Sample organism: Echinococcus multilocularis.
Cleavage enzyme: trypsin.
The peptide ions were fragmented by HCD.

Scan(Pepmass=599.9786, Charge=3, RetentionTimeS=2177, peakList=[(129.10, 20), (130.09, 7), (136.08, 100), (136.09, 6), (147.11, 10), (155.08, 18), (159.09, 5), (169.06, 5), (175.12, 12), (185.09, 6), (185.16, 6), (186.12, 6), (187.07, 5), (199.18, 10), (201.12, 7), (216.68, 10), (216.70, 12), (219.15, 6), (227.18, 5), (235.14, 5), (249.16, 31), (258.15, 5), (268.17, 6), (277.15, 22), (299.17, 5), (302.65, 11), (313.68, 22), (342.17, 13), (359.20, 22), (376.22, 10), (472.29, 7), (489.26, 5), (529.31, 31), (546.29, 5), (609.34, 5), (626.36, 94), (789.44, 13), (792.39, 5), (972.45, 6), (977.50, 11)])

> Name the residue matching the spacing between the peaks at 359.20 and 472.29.
gap=113.09; residue=leucine or isoleucine (L/I); residue mass=113.08

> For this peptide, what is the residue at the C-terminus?
Arginine, i.e. R.

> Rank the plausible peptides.
YIVLSGGSTMYPGLPSR [0.99]

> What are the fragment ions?
175.12 -> y1, 359.20 -> y3, 472.29 -> y4, 529.31 -> y5, 626.36 -> y6, 313.68 -> y6^2+, 277.15 -> b2, 376.22 -> b3, 342.17 -> y3-NH3, 249.16 -> a2, 155.08 -> int PG, 185.09 -> int PS, 201.12 -> int LS, 258.15 -> int LSG, 268.17 -> int PGL, 136.08 -> Y immonium

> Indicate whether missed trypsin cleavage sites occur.
Zero missed sites.

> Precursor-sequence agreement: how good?
m/z calculated: 599.9783. Resulting error: +0.5 ppm.

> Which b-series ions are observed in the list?
b2 and b3.